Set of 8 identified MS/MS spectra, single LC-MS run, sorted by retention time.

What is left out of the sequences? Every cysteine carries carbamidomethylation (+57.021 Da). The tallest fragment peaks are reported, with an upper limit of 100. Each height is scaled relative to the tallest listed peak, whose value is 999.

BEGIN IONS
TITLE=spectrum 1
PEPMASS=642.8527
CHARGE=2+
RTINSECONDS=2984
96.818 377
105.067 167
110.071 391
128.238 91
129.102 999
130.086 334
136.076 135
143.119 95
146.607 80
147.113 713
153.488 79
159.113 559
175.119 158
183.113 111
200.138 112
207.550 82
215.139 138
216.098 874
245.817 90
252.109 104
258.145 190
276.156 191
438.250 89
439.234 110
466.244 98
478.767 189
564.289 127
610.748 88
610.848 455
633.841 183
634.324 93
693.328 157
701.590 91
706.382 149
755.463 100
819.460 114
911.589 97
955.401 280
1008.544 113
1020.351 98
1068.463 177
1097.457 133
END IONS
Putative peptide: ITNHLVAM[Oxidation]IEK [0.99]
Ion assignments:
  110.071 imm(H)
  129.102 y1-H2O+
  130.086 y1-NH3+
  147.113 y1+
  215.139 b2+
  258.145 y2-H2O+
  276.156 y2+
  466.244 b4+
  478.767 y8++
  706.382 y6+
  755.463 y7-CH4SO+
  819.460 y7+

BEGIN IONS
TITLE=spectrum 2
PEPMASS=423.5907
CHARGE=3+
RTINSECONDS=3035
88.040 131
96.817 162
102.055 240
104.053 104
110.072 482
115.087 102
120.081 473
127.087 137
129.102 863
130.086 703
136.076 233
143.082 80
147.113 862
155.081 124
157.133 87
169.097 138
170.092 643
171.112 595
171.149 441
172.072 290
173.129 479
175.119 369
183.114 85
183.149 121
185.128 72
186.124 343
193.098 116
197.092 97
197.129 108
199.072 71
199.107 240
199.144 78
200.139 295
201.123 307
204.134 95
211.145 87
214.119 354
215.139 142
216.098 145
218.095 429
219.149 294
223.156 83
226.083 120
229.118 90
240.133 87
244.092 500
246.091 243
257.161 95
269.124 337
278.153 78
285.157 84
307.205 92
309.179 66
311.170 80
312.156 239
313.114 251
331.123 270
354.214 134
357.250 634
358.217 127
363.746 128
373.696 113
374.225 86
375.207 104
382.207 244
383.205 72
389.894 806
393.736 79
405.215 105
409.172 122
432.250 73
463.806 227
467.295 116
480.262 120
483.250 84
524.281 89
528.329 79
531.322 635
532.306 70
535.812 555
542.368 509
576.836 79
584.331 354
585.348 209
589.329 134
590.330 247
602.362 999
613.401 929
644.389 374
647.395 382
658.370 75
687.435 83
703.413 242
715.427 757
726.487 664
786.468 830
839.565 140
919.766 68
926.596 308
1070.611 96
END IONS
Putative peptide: VNESLLAGKPIK [0.99]
Ion assignments:
  102.055 imm(E)
  129.102 y1-H2O+
  130.086 y1-NH3+
  147.113 y1+
  186.124 a2+
  197.092 b2-NH3+
  214.119 b2+
  257.161 internal-AGK
  307.205 y6++
  313.114 internal-NES-H2O
  331.123 internal-NES
  354.214 internal-AGKP
  357.250 y3+
  363.746 y7++
  463.806 y9++
  528.329 y10++
  542.368 y5+
  576.836 y11-NH3++
  585.348 y11++
  613.401 y6+
  726.487 y7+
  839.565 y8+
  926.596 y9+
Likely interfering peptide: TPGNIAAIRPMK (3+, m/z 423.58): b2+ 199.107, y2+ 278.153, y3+ 375.207, y5+ 644.389, y6+ 715.427, y7+ 786.468, y10+ 1070.611

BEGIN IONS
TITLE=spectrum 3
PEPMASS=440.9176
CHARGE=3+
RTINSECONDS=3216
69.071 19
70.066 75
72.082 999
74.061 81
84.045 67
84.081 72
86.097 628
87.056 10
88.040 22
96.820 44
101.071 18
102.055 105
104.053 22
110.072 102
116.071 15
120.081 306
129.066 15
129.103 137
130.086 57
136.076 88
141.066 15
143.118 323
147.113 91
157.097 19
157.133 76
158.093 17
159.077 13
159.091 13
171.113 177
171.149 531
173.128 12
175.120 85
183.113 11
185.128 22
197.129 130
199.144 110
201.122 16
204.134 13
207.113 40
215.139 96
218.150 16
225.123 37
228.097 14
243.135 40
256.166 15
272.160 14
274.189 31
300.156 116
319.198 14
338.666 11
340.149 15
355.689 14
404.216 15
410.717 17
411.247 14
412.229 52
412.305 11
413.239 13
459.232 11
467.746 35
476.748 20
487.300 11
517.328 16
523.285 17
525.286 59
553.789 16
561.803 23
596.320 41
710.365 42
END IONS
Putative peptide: VVGLEINANHVR [0.99]
Ion assignments:
  72.082 imm(V)
  84.045 imm(E-H2O)
  86.097 imm(L/I)
  87.056 imm(N)
  102.055 imm(E)
  110.072 imm(H)
  129.103 internal-VG-CO
  143.118 internal-GL-CO
  157.097 internal-VG
  158.093 y1-NH3+
  171.113 internal-GL
  171.149 a2+
  175.120 y1+
  199.144 b2+
  215.139 internal-LE-CO
  225.123 internal-LE-H2O
  243.135 internal-LE
  256.166 b3+
  274.189 y2+
  300.156 internal-GLE
  355.689 y6++
  411.247 y3+
  412.229 y7++
  413.239 internal-GLEI
  467.746 y8-H2O++
  476.748 y8++
  525.286 y4+
  561.803 y10++
  596.320 y5+
  710.365 y6+

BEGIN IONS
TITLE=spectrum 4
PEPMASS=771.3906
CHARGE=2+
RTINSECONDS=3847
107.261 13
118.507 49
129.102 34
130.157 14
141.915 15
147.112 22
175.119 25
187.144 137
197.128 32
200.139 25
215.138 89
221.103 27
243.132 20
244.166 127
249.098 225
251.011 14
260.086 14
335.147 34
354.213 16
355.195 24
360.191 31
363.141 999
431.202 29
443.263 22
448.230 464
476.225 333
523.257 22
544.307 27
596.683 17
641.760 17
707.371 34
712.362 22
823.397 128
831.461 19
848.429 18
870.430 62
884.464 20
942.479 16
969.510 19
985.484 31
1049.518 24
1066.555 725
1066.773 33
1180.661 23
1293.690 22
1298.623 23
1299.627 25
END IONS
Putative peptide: [Gln->pyro-Glu]-QHNIPVYYTAQPK [0.99]
Ion assignments:
  129.102 y1-H2O+
  147.112 y1+
  197.128 internal-PV
  221.103 a2+
  244.166 y2+
  249.098 b2+
  335.147 a3+
  354.213 y3-H2O+
  355.195 y3-NH3+
  360.191 internal-PVY
  363.141 b3+
  443.263 y4+
  448.230 a4+
  476.225 b4+
  523.257 internal-PVYY
  544.307 y5+
  707.371 y6+
  870.430 y7+
  969.510 y8+
  1049.518 y9-NH3+
  1066.555 y9+
  1293.690 y11+
  1298.623 b11+
  1299.627 b11+ isotope

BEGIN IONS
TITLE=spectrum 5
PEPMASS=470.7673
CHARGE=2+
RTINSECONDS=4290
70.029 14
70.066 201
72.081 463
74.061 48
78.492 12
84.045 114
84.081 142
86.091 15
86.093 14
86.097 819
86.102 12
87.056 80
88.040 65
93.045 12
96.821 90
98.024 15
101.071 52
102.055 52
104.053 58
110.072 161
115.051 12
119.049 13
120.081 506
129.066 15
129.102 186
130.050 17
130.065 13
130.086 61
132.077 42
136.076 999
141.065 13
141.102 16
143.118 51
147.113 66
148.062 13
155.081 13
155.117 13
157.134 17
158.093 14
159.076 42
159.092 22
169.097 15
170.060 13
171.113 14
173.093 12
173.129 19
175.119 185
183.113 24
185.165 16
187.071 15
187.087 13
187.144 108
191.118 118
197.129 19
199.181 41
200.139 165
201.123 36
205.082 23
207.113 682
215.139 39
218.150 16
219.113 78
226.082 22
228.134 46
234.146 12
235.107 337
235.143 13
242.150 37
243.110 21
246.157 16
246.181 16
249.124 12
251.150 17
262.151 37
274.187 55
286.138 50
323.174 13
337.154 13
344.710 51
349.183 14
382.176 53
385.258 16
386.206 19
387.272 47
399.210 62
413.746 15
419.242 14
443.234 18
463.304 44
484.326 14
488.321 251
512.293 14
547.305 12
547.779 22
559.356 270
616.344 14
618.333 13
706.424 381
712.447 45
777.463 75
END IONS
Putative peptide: YAFATLVR [0.99]
Ion assignments:
  72.081 imm(V)
  74.061 imm(T)
  86.097 imm(L/I)
  120.081 imm(F)
  136.076 imm(Y)
  155.081 internal-AT-H2O
  158.093 y1-NH3+
  173.093 internal-AT
  175.119 y1+
  187.144 internal-TL-CO
  191.118 internal-AF-CO
  197.129 internal-TL-H2O
  207.113 a2+
  215.139 internal-TL
  219.113 internal-AF
  235.107 b2+
  274.187 y2+
  344.710 y6-H2O++
  382.176 b3+
  387.272 y3+
  488.321 y4+
  559.356 y5+
  706.424 y6+
  777.463 y7+

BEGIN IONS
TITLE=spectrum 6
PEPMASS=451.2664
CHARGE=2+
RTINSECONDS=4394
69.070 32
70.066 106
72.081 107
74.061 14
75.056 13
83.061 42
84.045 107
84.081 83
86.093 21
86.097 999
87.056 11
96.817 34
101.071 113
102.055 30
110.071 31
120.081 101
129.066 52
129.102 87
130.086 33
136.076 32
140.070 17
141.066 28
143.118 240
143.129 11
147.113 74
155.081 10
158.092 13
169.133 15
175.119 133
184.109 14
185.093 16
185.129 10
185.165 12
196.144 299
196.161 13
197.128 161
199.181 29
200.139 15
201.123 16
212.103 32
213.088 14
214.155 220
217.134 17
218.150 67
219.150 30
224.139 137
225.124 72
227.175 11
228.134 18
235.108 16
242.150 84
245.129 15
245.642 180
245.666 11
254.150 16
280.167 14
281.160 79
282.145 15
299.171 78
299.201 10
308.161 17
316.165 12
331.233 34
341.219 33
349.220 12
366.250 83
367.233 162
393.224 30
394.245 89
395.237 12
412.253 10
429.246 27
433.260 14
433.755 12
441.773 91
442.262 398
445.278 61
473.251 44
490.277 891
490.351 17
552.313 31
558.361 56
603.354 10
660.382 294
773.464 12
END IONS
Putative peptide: QLGIPFAR [0.99]
Ion assignments:
  70.066 imm(P)
  84.045 imm(Q-NH3)
  86.097 imm(L/I)
  101.071 a1+
  120.081 imm(F)
  158.092 y1-NH3+
  175.119 y1+
  214.155 a2+
  217.134 internal-PF-CO
  224.139 b2-H2O+
  225.124 b2-NH3+
  242.150 b2+
  245.129 internal-PF
  245.642 y4++
  281.160 b3-H2O+
  282.145 b3-NH3+
  299.171 b3+
  316.165 internal-PFA
  393.224 y3+
  394.245 b4-H2O+
  412.253 b4+
  429.246 internal-IPFA
  442.262 precursor-H2O++
  473.251 y4-NH3+
  490.277 y4+
  603.354 y5+
  660.382 y6+
  773.464 y7+

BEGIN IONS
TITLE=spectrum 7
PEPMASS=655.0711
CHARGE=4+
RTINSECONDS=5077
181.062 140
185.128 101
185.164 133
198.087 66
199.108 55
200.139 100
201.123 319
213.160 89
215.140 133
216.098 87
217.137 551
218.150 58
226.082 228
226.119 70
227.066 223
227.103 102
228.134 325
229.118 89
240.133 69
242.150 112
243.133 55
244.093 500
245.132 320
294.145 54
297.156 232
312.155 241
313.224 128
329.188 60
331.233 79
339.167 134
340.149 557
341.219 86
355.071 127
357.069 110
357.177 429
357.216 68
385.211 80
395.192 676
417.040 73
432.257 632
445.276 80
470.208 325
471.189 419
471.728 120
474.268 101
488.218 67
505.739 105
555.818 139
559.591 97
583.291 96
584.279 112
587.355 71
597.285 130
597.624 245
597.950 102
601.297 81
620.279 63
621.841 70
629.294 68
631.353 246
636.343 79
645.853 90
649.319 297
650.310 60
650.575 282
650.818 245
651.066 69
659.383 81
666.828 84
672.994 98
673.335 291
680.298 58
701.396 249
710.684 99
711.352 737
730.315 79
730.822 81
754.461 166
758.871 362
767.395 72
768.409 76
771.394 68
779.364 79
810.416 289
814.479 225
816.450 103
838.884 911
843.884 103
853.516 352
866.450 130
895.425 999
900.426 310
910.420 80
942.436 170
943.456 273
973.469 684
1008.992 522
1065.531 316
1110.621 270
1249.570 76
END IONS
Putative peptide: QDLMLAGVICGNRYEEHWNLAK [0.99]
Ion assignments:
  185.128 internal-LA
  185.164 internal-VI-CO
  200.139 y2-H2O+
  201.123 y2-NH3+
  213.160 internal-VI
  216.098 a2+
  217.137 internal-LM-CO
  218.150 y2+
  226.082 b2-H2O+
  227.066 b2-NH3+
  228.134 internal-NL
  229.118 internal-DL
  242.150 internal-LAG
  244.093 b2+
  245.132 internal-LM
  313.224 y3-H2O+
  331.233 y3+
  339.167 b3-H2O+
  340.149 b3-NH3+
  341.219 internal-LAGV
  357.177 b3+
  445.276 y4+
  470.208 b4-H2O+
  471.189 b4-NH3+
  488.218 b4+
  559.591 y13+++
  583.291 b5-H2O+
  584.279 b5-NH3+
  597.285 y14+++
  597.624 y14+++ isotope
  601.297 b5+
  631.353 y5+
  649.319 y16+++
  650.575 precursor-H2O++++
  650.818 precursor-NH3++++
  651.066 precursor-NH3++++ isotope
  672.994 y17+++
  673.335 y10++
  710.684 y18+++
  711.352 b7-H2O+
  758.871 y12++
  768.409 y6+
  810.416 b8-H2O+
  838.884 y13++
  895.425 y14++
  973.469 y16++
  1008.992 y17++
  1065.531 y18++

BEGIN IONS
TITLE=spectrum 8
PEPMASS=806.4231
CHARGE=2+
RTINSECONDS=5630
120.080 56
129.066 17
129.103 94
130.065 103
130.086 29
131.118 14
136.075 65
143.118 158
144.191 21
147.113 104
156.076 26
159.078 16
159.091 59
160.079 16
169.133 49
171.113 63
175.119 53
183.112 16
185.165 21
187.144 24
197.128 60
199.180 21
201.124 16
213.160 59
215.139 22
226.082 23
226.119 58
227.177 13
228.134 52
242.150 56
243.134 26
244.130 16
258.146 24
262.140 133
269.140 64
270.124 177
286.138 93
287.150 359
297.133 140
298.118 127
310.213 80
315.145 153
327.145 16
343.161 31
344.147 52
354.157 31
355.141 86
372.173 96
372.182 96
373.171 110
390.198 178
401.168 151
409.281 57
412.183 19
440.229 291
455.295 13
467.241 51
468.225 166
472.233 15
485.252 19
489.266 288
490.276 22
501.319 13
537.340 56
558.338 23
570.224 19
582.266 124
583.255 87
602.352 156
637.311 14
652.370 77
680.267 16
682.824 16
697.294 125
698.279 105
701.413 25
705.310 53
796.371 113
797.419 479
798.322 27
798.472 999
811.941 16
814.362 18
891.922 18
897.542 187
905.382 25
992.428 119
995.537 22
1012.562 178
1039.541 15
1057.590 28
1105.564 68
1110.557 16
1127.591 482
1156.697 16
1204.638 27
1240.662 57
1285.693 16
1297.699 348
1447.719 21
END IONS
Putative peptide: QWGIDDVPVIVQDK [0.99]
Ion assignments:
  129.103 y1-H2O+
  130.086 y1-NH3+
  143.118 internal-GI-CO
  147.113 y1+
  159.091 imm(W)
  169.133 internal-VP-CO
  171.113 internal-GI
  185.165 internal-VI-CO
  197.128 internal-VP
  213.160 internal-VI
  228.134 internal-VQ
  244.130 y2-H2O+
  262.140 y2+
  286.138 internal-GID
  287.150 a2+
  297.133 b2-H2O+
  298.118 b2-NH3+
  310.213 internal-PVI
  315.145 b2+
  343.161 internal-VQD
  344.147 internal-IDD
  354.157 b3-H2O+
  355.141 b3-NH3+
  372.182 y3-H2O+
  373.171 y3-NH3+
  390.198 y3+
  401.168 internal-GIDD
  409.281 internal-VPVI
  467.241 b4-H2O+
  468.225 b4-NH3+
  485.252 b4+
  489.266 y4+
  537.340 internal-PVIVQ
  582.266 b5-H2O+
  583.255 b5-NH3+
  602.352 y5+
  652.370 internal-PVIVQD
  697.294 b6-H2O+
  698.279 b6-NH3+
  701.413 y6+
  796.371 b7-H2O+
  797.419 precursor-H2O++
  798.472 y7+
  814.362 b7+
  897.542 y8+
  995.537 y9-NH3+
  1012.562 y9+
  1105.564 b10-H2O+
  1110.557 y10-NH3+
  1127.591 y10+
  1204.638 b11-H2O+
  1240.662 y11+
  1297.699 y12+
  1447.719 b13-H2O+

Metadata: Organism of origin: Escherichia coli. Benchmark for protein-based stable isotope probing (Protein-SIP) algorithms. Escherichia coli was grown to near-complete labeling on M9 glucose in which 1% or 10% of the glucose was single-carbon (13C2) or fully labeled (13C1-6) 13C glucose, in triplicate cultures. Labeled cells were then mixed with unlabeled cells at fixed ratios (50% to 99% unlabeled) to test quantification of partial labeling. Conditions of this sample: strain: K-12; material: cell pellet; medium: M9 minimal medium with glucose. Digestion: trypsin. Mass spectrometer: Q Exactive Plus. Fragmentation method: HCD.